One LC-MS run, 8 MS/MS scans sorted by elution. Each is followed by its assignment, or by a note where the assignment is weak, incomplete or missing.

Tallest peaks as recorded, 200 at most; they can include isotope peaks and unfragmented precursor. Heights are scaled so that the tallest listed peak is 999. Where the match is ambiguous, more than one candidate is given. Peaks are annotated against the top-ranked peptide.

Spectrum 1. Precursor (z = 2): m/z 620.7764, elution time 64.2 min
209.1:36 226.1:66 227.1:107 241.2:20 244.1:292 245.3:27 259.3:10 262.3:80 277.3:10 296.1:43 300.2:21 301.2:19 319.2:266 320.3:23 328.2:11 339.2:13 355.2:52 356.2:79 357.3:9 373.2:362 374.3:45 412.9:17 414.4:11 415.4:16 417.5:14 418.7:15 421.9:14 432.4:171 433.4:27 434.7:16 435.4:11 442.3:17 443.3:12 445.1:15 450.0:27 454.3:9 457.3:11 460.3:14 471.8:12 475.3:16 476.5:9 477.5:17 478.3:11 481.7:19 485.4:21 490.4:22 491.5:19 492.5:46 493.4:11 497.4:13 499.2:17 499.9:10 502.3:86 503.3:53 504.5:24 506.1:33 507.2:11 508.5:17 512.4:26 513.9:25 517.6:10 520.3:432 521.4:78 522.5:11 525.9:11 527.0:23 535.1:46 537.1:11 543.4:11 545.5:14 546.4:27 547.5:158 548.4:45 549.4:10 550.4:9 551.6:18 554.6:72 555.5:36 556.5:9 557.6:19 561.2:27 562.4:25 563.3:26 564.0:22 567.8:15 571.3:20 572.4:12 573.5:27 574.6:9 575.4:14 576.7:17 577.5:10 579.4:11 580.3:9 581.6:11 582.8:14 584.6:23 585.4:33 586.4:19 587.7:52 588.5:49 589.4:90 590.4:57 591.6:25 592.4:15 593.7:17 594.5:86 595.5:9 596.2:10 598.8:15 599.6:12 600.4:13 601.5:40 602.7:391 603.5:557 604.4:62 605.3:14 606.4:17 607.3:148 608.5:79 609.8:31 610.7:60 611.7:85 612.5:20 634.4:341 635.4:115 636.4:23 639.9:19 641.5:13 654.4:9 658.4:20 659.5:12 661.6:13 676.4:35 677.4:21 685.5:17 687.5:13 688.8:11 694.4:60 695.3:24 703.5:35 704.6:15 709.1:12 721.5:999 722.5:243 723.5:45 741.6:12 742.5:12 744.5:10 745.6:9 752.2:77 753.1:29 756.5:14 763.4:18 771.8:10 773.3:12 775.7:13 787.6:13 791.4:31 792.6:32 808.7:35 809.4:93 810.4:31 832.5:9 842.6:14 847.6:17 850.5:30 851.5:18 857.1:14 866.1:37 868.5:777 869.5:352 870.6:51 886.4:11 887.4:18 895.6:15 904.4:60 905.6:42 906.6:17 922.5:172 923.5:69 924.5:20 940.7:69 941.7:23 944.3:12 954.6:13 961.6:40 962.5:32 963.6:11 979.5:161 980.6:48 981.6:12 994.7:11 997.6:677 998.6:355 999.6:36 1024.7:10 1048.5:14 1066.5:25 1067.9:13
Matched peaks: y3 +SGR = 319.2, y5 +SN = 520.3, y6 +C(pam) = 694.4, y8 +RF = 997.6, b2 +QD = 244.1, b4 +RF = 547.5, b5 +C(pam) = 721.5, b7 +SN = 922.5, b9 +SG = 1066.5, y5-H2O = 502.3, y6-H2O = 676.4, y8-H2O = 979.5, b2-H2O = 226.1, b2-NH3 = 227.1, b6-NH3 = 791.4, b7-H2O = 904.4, precursor-H2O++ = 611.7, y5 isotope = 521.4, b4 isotope = 548.4, y6 isotope = 695.3, b5 isotope = 722.5, b7 isotope = 923.5, y8 isotope = 998.6
Interpretation: QDRFC(pam)SNSGR
Probability correct: 0.60
Other possibilities: n/a
Neutral mass: 1239.538 Da

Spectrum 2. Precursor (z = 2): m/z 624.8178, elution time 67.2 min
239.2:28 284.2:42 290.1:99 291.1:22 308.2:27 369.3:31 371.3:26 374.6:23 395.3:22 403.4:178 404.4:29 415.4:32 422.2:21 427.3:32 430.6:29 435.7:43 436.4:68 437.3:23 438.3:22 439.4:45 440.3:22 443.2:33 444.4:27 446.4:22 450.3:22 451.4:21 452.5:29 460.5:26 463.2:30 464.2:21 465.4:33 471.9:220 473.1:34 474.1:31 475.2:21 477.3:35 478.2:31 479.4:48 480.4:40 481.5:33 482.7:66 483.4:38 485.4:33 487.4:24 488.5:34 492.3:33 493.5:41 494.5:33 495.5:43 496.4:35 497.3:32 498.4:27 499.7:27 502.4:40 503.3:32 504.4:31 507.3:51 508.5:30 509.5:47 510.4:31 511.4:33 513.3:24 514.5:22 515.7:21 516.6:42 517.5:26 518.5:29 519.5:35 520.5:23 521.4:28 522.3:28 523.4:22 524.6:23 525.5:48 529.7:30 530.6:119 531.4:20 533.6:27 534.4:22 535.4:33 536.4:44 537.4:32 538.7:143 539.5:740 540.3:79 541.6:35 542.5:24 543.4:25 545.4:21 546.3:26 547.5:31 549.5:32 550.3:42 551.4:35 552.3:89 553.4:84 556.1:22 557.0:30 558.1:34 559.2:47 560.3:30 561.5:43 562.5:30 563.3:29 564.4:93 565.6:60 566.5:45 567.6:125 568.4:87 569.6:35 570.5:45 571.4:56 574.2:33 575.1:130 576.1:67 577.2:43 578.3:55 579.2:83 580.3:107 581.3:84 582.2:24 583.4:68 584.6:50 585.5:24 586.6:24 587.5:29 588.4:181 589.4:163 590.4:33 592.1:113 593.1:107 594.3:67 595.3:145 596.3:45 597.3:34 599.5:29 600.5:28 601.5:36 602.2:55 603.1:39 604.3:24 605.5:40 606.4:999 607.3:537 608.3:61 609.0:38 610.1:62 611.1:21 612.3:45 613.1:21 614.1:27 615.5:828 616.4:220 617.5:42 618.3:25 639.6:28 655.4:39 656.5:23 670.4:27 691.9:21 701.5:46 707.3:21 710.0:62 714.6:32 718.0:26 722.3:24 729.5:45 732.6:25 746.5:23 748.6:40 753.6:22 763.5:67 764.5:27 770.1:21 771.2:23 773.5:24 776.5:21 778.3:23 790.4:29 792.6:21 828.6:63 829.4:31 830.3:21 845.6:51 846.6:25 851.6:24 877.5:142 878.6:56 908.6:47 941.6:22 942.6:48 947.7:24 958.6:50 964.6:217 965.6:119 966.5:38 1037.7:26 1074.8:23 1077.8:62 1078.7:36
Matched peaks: y2 +DR = 290.1, y3 +I = 403.4, y4 +V = 502.4, y7 +NM(ox)N = 877.5, y8 +S = 964.6, y9++ +L = 539.5, y10++ +A = 575.1, b3 +VAL = 284.2, b4 +S = 371.3, b8 = 845.6, b9 +I = 958.6, y9-H2O++ = 530.6, precursor-H2O++ = 615.5, y3 isotope = 404.4, b8 isotope = 846.6, y7 isotope = 878.6, y8 isotope = 965.6
Interpretation: VALSNM(ox)NVIDR isolated at M+1
Probability correct: 0.85
Other possibilities: n/a
Modified residues: oxidation on M6; Neutral mass: 1247.621 Da (M+1 peak)

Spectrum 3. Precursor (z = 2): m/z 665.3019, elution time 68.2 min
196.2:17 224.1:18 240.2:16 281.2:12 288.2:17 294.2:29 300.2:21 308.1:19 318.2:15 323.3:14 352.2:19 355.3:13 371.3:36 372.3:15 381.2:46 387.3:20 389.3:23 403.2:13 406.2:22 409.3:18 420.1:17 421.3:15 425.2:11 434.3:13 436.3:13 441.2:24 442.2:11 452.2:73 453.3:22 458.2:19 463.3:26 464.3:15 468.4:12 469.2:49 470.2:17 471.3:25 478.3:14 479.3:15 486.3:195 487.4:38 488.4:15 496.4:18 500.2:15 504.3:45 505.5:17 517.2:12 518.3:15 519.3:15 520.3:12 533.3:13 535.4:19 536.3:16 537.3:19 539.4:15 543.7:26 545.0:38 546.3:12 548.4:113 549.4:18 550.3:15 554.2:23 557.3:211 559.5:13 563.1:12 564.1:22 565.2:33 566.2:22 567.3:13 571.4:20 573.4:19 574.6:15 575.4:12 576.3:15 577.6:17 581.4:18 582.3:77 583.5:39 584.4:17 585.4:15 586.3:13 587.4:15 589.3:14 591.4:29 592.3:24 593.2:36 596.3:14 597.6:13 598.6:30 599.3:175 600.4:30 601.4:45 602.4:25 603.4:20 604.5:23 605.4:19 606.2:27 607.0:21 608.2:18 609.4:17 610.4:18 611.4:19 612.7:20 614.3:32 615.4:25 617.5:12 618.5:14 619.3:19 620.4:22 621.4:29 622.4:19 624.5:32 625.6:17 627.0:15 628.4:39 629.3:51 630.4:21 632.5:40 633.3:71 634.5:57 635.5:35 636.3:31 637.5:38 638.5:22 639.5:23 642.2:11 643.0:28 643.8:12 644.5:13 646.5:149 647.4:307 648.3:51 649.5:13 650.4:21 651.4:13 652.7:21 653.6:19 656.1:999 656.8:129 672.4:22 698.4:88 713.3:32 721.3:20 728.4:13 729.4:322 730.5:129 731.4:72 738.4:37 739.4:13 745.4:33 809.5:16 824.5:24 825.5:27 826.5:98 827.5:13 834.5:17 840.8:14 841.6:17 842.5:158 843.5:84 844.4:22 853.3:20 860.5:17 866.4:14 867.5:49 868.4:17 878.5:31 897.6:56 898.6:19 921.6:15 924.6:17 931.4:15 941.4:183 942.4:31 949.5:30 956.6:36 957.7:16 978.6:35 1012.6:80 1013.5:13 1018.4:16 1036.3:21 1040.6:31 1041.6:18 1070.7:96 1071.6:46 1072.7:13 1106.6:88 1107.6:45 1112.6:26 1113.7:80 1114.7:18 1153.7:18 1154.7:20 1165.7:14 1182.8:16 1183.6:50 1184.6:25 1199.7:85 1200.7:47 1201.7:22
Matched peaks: y2 +FK = 294.2, y3 +S = 381.2, y4 +A = 452.2, y5 +M(ox) = 599.3, y6 +V = 698.4, y7 +Q = 826.5, y8 +D = 941.4, y9 +A = 1012.6, y10 +T = 1113.7, y10++ = 557.3, b4 = 389.3, b5 +D = 504.3, b7 +QV = 731.4, b8 +M(ox) = 878.5, b9 +A = 949.5, b11 +SF = 1183.6, y5-NH3 = 582.3, y10-H2O++ = 548.4, b3-H2O = 300.2, b4-H2O = 371.3, b5-H2O = 486.3, b6-H2O = 614.3, b7-H2O = 713.3, precursor-H2O++ = 656.1, y4 isotope = 453.3, b5-H2O isotope = 487.4, b5 isotope = 505.5, y5-NH3 isotope = 583.5, y5 isotope = 600.4, y7 isotope = 827.5, y8 isotope = 942.4, y9 isotope = 1013.5, y10 isotope = 1114.7, b11 isotope = 1184.6
Interpretation: TDTADQVM(ox)ASFK
Probability correct: 0.99
Other possibilities: n/a
Modified residues: oxidation on M8; Error: -1.9 ppm; Source protein: Alpha-actinin-1 (ACTN1, P12814); Neutral mass: 1328.589 Da

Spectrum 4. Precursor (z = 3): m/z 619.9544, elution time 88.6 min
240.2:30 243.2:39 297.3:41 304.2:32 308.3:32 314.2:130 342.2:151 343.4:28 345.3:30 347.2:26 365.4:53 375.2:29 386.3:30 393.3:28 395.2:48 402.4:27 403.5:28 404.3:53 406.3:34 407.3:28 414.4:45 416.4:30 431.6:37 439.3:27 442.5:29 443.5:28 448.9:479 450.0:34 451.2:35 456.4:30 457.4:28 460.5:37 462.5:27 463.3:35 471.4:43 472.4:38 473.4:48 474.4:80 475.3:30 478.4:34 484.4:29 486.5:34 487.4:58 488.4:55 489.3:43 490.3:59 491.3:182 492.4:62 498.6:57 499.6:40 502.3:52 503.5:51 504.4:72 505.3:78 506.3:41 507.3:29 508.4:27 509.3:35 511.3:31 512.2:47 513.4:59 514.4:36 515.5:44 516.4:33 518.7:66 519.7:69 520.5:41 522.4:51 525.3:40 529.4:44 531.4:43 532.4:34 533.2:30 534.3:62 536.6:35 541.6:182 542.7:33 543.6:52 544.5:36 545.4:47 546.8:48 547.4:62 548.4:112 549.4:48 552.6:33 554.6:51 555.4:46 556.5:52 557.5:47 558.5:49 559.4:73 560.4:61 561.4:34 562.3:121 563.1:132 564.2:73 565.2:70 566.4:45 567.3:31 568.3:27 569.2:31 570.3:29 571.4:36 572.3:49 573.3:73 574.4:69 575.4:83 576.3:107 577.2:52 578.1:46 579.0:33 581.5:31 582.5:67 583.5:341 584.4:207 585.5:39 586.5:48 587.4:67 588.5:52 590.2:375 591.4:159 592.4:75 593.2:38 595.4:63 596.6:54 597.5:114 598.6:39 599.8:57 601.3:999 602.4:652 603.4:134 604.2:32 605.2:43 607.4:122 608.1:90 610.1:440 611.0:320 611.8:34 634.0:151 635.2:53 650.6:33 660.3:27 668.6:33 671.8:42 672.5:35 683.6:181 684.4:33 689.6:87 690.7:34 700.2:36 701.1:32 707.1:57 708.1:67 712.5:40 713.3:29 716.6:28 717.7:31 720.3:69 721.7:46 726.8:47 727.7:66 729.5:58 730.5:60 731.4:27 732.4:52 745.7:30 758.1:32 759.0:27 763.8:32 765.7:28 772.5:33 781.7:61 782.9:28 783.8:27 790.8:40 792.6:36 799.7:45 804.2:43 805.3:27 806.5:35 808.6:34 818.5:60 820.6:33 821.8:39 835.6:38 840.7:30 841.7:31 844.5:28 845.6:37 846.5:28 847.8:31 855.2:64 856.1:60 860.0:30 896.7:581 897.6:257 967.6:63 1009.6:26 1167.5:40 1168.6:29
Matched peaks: y4 = 491.3, y5 +V = 590.2, y6 +V = 689.6, y7 +E = 818.5, b6 = 720.3, b10 = 1167.5, b11++ +V = 634.0, b12++ +V = 683.6, b5-H2O = 601.3, b10-H2O++ = 575.4, y4 isotope = 492.4, y5 isotope = 591.4, y6 isotope = 690.7, b10 isotope = 1168.6
Interpretation: M(ox)GVEWTSC(cam)AEVVSQEK isolated at M+2
Probability correct: 0.85
Other possibilities: n/a
Modified residues: oxidation on M1 and carbamidomethylation on C8; Source protein: Complement C2 (C2, P06681); Neutral mass: 1856.841 Da (M+2 peak)

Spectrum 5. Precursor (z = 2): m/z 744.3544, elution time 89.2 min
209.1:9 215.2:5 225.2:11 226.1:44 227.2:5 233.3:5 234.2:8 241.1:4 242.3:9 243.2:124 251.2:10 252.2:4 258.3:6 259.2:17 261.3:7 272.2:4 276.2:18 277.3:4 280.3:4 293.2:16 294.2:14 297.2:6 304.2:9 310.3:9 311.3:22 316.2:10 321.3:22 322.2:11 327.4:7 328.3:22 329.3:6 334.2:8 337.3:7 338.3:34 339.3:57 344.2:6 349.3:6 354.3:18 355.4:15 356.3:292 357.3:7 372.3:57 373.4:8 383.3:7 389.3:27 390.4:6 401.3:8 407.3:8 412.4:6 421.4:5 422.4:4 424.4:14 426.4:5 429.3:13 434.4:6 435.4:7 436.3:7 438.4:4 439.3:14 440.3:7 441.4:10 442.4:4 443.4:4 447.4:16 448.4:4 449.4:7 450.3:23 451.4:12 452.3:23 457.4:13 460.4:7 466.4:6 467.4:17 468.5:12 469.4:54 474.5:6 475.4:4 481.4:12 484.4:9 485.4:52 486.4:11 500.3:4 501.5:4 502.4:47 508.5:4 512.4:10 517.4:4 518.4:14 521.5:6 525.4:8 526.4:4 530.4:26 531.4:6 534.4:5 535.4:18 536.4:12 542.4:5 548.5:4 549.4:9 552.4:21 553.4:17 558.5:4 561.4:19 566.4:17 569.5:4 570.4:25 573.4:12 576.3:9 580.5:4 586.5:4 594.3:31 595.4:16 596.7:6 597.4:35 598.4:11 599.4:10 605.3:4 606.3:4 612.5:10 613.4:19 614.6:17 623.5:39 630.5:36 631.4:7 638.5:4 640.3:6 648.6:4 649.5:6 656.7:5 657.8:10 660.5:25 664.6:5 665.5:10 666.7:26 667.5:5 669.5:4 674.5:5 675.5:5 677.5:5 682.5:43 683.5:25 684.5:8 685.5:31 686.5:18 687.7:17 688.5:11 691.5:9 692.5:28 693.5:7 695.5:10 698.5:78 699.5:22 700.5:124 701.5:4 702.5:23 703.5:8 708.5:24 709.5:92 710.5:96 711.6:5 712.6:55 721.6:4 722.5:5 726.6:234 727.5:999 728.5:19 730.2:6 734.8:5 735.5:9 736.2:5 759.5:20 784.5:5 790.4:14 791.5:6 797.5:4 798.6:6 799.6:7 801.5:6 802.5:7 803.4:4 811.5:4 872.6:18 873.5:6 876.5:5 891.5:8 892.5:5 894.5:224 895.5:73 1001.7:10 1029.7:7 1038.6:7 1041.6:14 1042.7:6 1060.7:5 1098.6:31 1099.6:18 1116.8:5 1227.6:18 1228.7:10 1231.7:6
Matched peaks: y3 +TC(pam)R = 450.3, y4 +F = 597.4, y5 +T = 698.5, y7 +PV = 894.5, y9 +GM(ox) = 1098.6, b5 = 594.3, b2-H2O = 243.2, b3-H2O = 372.3, b3-H2O isotope = 373.4, b5 isotope = 595.4, y4 isotope = 598.4, y5 isotope = 699.5, y7 isotope = 895.5, y9 isotope = 1099.6
Interpretation: IFEGM(ox)PVTFTC(pam)R
Probability correct: 0.40
Other possibilities: n/a
Neutral mass: 1486.694 Da

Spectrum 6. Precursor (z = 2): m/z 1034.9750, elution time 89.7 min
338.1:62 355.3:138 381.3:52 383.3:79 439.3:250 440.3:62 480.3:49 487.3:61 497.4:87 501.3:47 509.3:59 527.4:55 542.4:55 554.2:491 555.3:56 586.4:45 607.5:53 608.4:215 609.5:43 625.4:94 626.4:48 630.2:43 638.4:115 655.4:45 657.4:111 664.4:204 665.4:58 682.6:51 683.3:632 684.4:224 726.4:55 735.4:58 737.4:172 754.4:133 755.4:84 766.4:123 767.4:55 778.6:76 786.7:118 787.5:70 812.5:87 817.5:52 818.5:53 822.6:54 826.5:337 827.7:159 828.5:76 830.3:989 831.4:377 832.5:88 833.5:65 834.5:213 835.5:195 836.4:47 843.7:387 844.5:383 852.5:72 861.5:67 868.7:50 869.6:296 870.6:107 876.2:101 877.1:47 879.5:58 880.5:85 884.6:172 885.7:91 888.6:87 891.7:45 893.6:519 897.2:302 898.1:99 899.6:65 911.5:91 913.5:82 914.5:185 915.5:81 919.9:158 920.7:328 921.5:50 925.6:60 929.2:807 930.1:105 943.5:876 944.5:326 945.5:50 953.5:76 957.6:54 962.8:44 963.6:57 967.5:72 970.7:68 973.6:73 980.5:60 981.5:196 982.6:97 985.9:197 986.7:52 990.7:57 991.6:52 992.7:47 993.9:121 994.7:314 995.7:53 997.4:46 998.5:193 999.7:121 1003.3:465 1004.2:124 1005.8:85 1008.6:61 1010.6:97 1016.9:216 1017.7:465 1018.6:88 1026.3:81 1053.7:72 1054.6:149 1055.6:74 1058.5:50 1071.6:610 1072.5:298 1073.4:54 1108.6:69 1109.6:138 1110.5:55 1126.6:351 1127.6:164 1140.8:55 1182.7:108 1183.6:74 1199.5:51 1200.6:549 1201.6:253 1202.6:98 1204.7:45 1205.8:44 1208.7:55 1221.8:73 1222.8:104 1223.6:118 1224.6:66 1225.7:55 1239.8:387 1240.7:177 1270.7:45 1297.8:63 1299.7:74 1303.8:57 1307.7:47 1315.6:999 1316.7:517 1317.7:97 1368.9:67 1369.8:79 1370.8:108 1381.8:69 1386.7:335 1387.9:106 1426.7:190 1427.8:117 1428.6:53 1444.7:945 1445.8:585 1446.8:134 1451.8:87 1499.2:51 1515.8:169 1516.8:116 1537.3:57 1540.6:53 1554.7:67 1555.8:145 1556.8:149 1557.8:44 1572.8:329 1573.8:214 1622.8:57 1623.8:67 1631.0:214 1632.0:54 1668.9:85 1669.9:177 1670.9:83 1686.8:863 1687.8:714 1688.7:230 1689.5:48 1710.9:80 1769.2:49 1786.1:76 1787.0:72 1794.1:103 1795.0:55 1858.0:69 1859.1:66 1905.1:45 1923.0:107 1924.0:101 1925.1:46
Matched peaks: y3 +YEK = 439.3, y4 +D = 554.2, y5 +E = 683.3, y6 +M(ox) = 830.3, y7 +L = 943.5, y8 +Q = 1071.6, y9 +E = 1200.6, y10 +N(deam) = 1315.6, y11 +E = 1444.7, y12 +Q = 1572.8, y13 +N = 1686.8, y14++ +V = 893.6, y15++ +A = 929.2, b4 = 383.3, b5 +N = 497.4, b6 +Q = 625.4, b7 +E = 754.4, b8 +N(deam) = 869.6, b9 +E = 998.5, b10 +Q = 1126.6, b11 +L = 1239.8, b12 +M(ox) = 1386.7, b13 +E = 1515.8, b14 +D = 1631.0, b16 +YE = 1923.0, y6-H2O = 812.5, y8-NH3 = 1054.6, y11-H2O = 1426.7, y12-H2O = 1554.7, b5-NH3 = 480.3, b6-H2O = 607.5, b6-NH3 = 608.4, b7-NH3 = 737.4, b8-NH3 = 852.5, b9-H2O = 980.5, b9-NH3 = 981.5, b10-H2O = 1108.6, b10-NH3 = 1109.6, b11-H2O = 1221.8, b11-NH3 = 1222.8, b12-NH3 = 1369.8, a4 = 355.3, a7 = 726.4, precursor-H2O++ = 1026.3, y3 isotope = 440.3, y4 isotope = 555.3, b6-NH3 isotope = 609.5, b6 isotope = 626.4, y5 isotope = 684.4, b7 isotope = 755.4, y6 isotope = 831.4, b8 isotope = 870.6, y7 isotope = 944.5, b9-NH3 isotope = 982.6, b9 isotope = 999.7, y8-NH3 isotope = 1055.6, y8 isotope = 1072.5, b10-NH3 isotope = 1110.5, b10 isotope = 1127.6, y9 isotope = 1201.6, b11 isotope = 1240.7, y10 isotope = 1316.7, b12 isotope = 1387.9, y11-H2O isotope = 1427.8, y11 isotope = 1445.8, b13 isotope = 1516.8, y12 isotope = 1573.8, b14 isotope = 1632.0, y13 isotope = 1687.8, b16 isotope = 1924.0
Interpretation: VLAVNQEN(deam)EQLM(ox)EDYEK
Probability correct: 0.99
Other possibilities: n/a
Modified residues: deamidation on N8 and oxidation on M12; Error: +2.3 ppm; Source protein: Alpha-actinin-1 (ACTN1, P12814); Neutral mass: 2067.935 Da

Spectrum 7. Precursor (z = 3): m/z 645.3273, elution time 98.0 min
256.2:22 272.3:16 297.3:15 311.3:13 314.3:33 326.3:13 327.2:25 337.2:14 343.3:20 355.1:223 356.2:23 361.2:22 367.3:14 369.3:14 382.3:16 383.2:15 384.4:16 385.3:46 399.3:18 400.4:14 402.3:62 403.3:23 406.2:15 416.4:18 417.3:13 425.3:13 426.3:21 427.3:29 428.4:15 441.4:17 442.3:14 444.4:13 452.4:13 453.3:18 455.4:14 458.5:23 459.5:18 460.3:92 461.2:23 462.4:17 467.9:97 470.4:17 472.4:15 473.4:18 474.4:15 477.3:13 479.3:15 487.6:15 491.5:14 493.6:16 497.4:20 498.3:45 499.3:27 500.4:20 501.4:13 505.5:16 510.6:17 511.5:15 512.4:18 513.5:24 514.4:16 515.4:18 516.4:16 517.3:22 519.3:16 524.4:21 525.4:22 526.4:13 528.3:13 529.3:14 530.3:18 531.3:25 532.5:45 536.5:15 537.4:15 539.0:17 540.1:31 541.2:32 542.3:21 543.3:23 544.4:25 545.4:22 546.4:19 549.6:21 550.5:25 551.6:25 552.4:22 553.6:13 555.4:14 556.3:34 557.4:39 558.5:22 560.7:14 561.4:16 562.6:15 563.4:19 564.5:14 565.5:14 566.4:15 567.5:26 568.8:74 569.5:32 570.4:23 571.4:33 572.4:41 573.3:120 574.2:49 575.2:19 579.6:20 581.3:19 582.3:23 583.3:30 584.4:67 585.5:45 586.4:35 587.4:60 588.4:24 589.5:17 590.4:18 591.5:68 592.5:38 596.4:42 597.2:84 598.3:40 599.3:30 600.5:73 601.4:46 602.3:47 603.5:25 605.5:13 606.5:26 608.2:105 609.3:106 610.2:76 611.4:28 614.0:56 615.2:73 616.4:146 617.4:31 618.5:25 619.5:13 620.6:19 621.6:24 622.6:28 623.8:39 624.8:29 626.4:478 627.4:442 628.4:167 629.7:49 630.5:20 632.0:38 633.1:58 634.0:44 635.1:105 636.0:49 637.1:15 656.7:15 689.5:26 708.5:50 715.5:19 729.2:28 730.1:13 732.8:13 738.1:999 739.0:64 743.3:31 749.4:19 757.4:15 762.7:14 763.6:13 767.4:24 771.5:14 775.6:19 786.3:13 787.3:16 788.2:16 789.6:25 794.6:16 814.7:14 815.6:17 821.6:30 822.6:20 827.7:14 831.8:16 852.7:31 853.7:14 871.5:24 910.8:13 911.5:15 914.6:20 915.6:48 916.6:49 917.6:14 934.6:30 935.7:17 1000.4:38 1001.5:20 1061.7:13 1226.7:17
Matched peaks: y3 +IPR = 385.3, y4 +L = 498.3, y6 +PI = 708.5, y6++ = 355.1, y8 +PE = 934.6, y8++ = 467.9, y13++ = 738.1, b3 +GE(me)C(cam) = 361.2, b4 +V = 460.3, b5 +P = 557.4, b7 +GE = 743.3, b9 +QE = 1000.4, b4 isotope = 461.2, y8 isotope = 935.7, b9 isotope = 1001.5
Interpretation: GE(me)C(cam)VPGEQEPEPILIPR
Probability correct: 0.85
Other possibilities: n/a
Modified residues: methylation on E2 and carbamidomethylation on C3; Error: -0.7 ppm; Source protein: Protein AMBP (AMBP, P02760); Neutral mass: 1932.960 Da

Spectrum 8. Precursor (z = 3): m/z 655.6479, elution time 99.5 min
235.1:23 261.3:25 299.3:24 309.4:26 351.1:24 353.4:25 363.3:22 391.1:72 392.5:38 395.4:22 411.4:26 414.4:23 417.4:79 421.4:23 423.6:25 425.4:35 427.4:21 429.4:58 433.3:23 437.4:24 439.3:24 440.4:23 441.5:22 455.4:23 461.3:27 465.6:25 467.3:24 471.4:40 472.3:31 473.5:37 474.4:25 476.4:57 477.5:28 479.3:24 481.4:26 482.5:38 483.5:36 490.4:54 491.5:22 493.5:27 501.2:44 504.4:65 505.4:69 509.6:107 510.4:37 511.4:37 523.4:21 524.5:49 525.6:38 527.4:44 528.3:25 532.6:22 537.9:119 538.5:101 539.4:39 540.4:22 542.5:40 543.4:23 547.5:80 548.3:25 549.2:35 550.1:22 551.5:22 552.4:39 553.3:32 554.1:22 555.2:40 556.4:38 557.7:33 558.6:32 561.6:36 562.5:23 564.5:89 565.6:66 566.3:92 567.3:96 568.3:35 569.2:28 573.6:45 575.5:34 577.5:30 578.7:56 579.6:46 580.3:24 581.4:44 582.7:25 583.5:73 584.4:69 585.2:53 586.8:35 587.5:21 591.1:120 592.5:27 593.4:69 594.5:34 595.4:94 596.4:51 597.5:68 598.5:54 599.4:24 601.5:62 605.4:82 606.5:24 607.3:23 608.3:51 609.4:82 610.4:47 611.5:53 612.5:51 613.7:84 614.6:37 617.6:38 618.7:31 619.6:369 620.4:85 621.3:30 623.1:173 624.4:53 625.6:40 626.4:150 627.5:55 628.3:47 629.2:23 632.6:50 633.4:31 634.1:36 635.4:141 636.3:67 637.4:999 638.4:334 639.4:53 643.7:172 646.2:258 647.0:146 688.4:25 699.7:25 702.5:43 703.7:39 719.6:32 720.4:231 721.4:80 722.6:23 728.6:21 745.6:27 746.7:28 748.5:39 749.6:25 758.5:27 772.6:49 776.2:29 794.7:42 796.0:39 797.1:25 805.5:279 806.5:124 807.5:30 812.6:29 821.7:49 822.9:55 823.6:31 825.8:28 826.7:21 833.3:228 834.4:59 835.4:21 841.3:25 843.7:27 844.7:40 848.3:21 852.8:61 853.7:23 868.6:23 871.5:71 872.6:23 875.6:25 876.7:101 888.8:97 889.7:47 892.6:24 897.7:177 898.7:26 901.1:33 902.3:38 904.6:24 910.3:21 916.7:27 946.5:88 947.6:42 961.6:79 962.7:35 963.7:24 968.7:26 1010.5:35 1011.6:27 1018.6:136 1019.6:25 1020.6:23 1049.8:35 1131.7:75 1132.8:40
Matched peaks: y4 = 490.4, y5 +D = 605.4, y6 +D = 720.4, y8 +IL = 946.5, y9++ +M(ox) = 547.5, y16++ = 897.7, b9 = 871.5, b10 +M(ox) = 1018.6, b10++ = 509.6, b11++ +I = 566.3, b12++ +L = 623.1, y9-H2O++ = 538.5, y7 or y15++ = 833.3, y4 isotope = 491.5, y5 isotope = 606.5, y6 isotope = 721.4, b9 isotope = 872.6, y8 isotope = 947.6, b10 isotope = 1019.6
Interpretation: AVENGSEALM(ox)ILDDQTNK isolated at M+1
Probability correct: 0.99
Other possibilities: n/a
Modified residues: oxidation on M10; Source protein: Disabled homolog 2 (DAB2, P98082); Neutral mass: 1963.922 Da (M+1 peak)

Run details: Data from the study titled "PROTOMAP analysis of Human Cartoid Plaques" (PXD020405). The sample was taken from Homo sapiens. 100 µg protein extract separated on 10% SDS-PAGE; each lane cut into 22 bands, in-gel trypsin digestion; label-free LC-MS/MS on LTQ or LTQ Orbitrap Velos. Protease: trypsin. These are CID spectra. Fragments were measured at unit resolution, so match them within 0.5 m/z.